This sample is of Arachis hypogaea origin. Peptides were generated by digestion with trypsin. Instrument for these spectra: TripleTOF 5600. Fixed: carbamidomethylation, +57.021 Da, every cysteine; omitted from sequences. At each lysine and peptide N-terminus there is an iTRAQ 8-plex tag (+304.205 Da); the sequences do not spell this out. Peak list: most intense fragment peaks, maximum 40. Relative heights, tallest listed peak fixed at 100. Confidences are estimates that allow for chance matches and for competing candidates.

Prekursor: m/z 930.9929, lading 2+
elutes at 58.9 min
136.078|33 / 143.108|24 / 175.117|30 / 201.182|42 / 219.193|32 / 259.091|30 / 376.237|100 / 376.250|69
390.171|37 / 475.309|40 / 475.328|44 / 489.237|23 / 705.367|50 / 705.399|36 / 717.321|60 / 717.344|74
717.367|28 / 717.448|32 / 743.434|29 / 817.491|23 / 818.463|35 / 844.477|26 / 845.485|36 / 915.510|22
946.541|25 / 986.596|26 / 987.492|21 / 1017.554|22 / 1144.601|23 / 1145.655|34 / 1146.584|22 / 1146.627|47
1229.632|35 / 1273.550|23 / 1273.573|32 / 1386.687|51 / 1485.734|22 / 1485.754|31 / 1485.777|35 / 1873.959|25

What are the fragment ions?
175.117 [y1], 717.344 [y5], 1273.573 [y10], 1386.687 [y11], 1485.734 [y12], 376.250 [b1], 475.309 [b2], 717.448 [b4], 136.078 [Y immonium]

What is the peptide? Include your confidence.
AVLEQLADYFMTR (confident)

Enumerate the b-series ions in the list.
b1, b2 and b4.